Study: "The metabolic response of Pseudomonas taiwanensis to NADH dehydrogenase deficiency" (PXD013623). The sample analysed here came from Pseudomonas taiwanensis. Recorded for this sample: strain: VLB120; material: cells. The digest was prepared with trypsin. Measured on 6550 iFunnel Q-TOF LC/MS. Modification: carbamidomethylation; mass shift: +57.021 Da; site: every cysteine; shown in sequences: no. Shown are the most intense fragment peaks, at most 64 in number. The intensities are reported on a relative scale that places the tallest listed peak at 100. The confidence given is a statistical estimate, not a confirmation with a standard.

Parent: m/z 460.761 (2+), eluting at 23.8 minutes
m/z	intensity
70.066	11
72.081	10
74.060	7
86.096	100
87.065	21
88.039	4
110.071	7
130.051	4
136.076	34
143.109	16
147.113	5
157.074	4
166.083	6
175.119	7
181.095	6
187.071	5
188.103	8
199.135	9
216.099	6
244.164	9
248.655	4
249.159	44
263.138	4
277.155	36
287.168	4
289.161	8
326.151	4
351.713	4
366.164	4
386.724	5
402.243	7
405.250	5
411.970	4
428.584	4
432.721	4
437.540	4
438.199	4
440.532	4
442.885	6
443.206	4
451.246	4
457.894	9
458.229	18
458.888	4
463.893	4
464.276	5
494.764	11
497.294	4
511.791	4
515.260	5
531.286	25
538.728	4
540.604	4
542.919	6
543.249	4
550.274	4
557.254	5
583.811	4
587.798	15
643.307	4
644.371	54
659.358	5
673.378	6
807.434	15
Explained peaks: 175.119 = y_1 +R | 289.161 = y_2 +N | 402.243 = y_3 +I | 531.286 = y_4 +E | 644.371 = y_5 +I | 807.434 = y_6 +Y | 277.155 = b_2 +LY | 249.159 = a_2 | 86.096 = L/I immonium | 136.076 = Y immonium
Possible sequences:
1) LYIEINR (confidence 99%)
Modified residues: none; Molecular formula: C42H69N11O12; Share of listed intensity explained: 49%; Source protein: Protein translocase subunit SecA (secA, A0ABR6V8S6); Species: Pseudomonas taiwanensis